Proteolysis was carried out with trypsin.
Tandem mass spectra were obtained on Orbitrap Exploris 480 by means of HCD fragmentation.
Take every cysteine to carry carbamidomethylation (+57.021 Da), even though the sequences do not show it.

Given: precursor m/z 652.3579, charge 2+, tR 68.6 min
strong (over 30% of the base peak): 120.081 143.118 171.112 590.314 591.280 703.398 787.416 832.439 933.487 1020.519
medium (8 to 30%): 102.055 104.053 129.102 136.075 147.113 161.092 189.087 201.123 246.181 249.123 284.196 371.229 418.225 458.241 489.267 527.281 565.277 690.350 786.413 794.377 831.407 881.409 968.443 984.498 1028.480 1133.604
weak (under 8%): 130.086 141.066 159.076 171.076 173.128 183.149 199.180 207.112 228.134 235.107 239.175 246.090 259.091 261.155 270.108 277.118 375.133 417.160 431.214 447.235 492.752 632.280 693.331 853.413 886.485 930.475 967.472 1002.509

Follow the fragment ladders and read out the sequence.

Neutral precursor mass: 1302.701 Da, from m/z 652.3579 at charge 2+.

The y series is read from the C-terminus and starts from water plus a proton (19.018):
y1 147.113: +128.095 = K
y2 246.181: +99.068 = V
y4 418.225: +172.044 = perhaps D + G (order unknown)
y5 489.267: +71.042 = A
y6 590.314: +101.047 = T
y7 703.398: +113.084 = L/I
y8 832.439: +129.041 = E
y9 933.487: +101.048 = T
y10 1020.519: +87.032 = S
y11 1133.604: +113.085 = L/I
The gap from the last y ion to the whole peptide (MH+) is 170.10, which corresponds to perhaps A + V, or G + L/I (order unknown)

In the b series, reading runs from the N-terminus and begins at a proton (1.007):
b2 171.112: +170.105 = perhaps A + V, or G + L/I (order unknown)
b3 284.196: +113.084 = L/I
b4 371.229: +87.033 = S
b ion 886.485: +515.256 = unidentified residues

What the steps support is {170.105}LSTELTA{172.044}VK; they leave the rest open. L is written for L/I.

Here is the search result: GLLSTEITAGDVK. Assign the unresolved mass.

The gap of 170.105 is GL, calculated 170.106.
The gap of 172.044 is GD, calculated 172.048.
Total: 1302.703 Da calculated, 1302.701 Da from the precursor.

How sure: 99%
What each peak is: 102.055: imm(E) | 129.102: y1-18 | 130.086: y1-17 | 143.118: a2 | 147.113: y1 | 161.092: internal-ST-28 | 171.076: internal-ST-18 | 171.112: b2 | 173.128: internal-LS-28 | 189.087: internal-ST | 201.123: internal-LS | 246.181: y2 | 284.196: b3 | 371.229: b4 | 418.225: y4 | 431.214: internal-LSTE | 458.241: y9-18(2+) | 489.267: y5 | 590.314: y6 | 703.398: y7 | 832.439: y8 | 886.485: b9 | 933.487: y9 | 1002.509: y10-18 | 1020.519: y10 | 1133.604: y11
Looks chimeric with: GTEEVPLEWGGK, 2+, precursor 651.32. Ions: 159.076: b2 | 261.155: y3 | 417.160: b4 | 447.235: y4 | 786.413: y7